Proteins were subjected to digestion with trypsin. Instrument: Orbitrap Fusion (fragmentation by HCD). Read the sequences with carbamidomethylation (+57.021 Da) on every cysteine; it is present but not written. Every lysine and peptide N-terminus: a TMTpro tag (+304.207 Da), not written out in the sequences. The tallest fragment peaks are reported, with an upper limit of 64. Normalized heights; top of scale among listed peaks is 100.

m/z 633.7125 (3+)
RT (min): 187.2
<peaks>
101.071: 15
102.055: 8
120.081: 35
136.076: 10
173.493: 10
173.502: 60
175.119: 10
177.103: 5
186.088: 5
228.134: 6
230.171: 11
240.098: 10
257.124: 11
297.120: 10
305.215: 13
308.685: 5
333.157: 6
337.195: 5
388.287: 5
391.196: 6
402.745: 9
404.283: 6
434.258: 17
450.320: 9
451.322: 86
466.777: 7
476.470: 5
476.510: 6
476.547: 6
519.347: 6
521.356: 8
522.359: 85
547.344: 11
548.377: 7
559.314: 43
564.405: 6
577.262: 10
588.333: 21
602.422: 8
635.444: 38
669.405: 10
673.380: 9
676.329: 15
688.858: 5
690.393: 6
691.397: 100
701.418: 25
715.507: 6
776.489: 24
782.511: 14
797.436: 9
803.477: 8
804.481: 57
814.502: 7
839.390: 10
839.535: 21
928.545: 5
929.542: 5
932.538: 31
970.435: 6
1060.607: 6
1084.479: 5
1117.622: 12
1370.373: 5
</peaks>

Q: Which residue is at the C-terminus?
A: K = lysine.

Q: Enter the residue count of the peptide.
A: It has 12 residues.

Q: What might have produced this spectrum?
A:
  ELSGIQQGFLAK: 99%

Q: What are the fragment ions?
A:
101.071	Imm-Q
102.055	Imm-E
120.081	Imm-F
186.088	QG internal
257.124	QQ internal
305.215	intact tag
333.157	QGF internal
434.258	b1
451.322	y1
519.347	a2
522.359	y2
547.344	b2
635.444	y3
691.397	b4
776.489	a5
782.511	y4
804.481	b5
839.535	y5
932.538	b6
1060.607	b7
1117.622	b8

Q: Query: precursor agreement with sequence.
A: Calc. m/z 633.7114, error +1.8 ppm.